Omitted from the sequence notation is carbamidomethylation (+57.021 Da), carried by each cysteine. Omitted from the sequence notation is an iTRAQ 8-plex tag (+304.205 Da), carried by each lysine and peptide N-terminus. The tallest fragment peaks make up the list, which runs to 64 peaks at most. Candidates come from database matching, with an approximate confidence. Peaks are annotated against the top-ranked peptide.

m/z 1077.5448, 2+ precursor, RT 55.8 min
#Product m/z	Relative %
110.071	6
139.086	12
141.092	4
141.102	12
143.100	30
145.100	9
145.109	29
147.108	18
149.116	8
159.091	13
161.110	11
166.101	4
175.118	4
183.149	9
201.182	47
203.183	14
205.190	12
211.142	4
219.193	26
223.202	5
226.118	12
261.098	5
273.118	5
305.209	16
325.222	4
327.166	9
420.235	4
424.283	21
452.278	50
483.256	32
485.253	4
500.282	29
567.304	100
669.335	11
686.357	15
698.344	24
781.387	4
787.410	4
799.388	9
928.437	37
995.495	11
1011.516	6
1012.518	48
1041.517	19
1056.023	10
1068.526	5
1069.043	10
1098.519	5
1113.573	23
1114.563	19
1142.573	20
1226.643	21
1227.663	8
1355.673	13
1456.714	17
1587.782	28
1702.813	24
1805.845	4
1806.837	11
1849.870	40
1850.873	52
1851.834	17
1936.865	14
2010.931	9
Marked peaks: 500.28 -> y4 | 686.36 -> y5 | 787.41 -> y6 | 1012.52 -> y8 | 1113.57 -> y9 | 1226.64 -> y10 | 1355.67 -> y11 | 1587.78 -> y13 | 1702.81 -> y14 | 452.28 -> b1 | 567.30 -> b2 | 698.34 -> b3 | 799.39 -> b4 | 928.44 -> b5 | 1041.52 -> b6 | 1142.57 -> b7 | 273.12 -> y2-NH3 | 483.26 -> y4-NH3 | 669.34 -> y5-NH3 | 995.50 -> y8-NH3 | 781.39 -> b4-H2O | 424.28 -> a1 | 1068.53 -> precursor-H2O++ | 1069.04 -> precursor-NH3++ | 183.15 -> int PL-CO | 211.14 -> int PL | 226.12 -> int PQ | 327.17 -> int TPQ | 159.09 -> W immonium | 305.21 -> intact tag
Interpretation: FDMTEITPQTWPLRD
Confidence: 99%
Mods: only the fixed ones | Monoisotopic mass: 2153.0770 Da | Precursor mass error: -0.9 ppm | Protein: Activating signal cointegrator 1 complex subunit 3 (RIG-I, F8QPI3) | Protein positions: 933-947 | Protein's organism: Ctenopharyngodon idella

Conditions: Digested with trypsin. The experiment used Q Exactive as its mass spectrometer.